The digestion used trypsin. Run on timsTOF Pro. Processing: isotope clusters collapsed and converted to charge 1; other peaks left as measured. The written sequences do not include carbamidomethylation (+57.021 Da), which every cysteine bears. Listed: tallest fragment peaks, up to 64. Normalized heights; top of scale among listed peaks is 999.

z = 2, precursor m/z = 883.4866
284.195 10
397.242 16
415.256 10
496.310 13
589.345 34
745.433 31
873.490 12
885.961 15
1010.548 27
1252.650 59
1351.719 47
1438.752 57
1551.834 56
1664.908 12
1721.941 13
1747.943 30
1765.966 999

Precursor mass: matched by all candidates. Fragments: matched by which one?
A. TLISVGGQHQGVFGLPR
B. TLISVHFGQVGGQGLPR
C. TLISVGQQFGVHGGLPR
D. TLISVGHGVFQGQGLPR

A
Count the b and y ions that match: 10 for A, 6 for B, 6 for C and 6 for D.

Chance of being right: 99%
Fragment annotation: {"y5": 589.345, "y7": 745.433, "y8": 873.490, "y9": 1010.548, "y12": 1252.650, "y13": 1351.719, "y14": 1438.752, "y15": 1551.834, "y16": 1664.908, "b4": 415.256, "b4-H2O": 397.242, "b5-H2O": 496.310, "precursor": 1765.966}